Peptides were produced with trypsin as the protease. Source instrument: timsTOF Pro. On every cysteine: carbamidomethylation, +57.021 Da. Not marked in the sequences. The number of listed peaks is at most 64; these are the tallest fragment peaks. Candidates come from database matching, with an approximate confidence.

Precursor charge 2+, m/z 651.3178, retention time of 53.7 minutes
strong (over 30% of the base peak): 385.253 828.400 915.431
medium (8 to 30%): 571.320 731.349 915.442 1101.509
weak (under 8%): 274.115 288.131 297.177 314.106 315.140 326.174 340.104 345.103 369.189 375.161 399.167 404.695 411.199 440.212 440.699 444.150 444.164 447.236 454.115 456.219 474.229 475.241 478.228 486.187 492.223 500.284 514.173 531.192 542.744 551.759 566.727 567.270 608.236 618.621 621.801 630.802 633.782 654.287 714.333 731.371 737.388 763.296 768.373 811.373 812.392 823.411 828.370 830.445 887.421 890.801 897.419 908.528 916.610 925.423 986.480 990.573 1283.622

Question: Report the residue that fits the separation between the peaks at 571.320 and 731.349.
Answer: The step is 160.029; cysteine (C) with carbamidomethylation has residue mass 160.031 and matches it.

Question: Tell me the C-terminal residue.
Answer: The residue is arginine (R).

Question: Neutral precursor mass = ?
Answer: 1300.621 Da, obtained as 2 × (m/z − 1.00728).

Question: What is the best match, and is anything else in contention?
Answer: VTWSPCADPLR
Estimated confidence: almost certain

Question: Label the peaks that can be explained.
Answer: y7 at 828.400, y8 at 915.431, y3 at 385.253, y6 at 731.349, y5 at 571.320, y9 at 1101.509, y8-H2O at 897.419, int. PCAD at 444.150, b3-H2O at 369.189, int. WS at 274.115, y4 at 500.284, int. TW at 288.131, b4-H2O at 456.219, y7-NH3 at 811.373, y9-NH3(2+) at 542.744, b4 at 474.229, int. PCADPL at 654.287

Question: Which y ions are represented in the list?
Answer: y3, y4, y5, y6, y7, y8 and y9.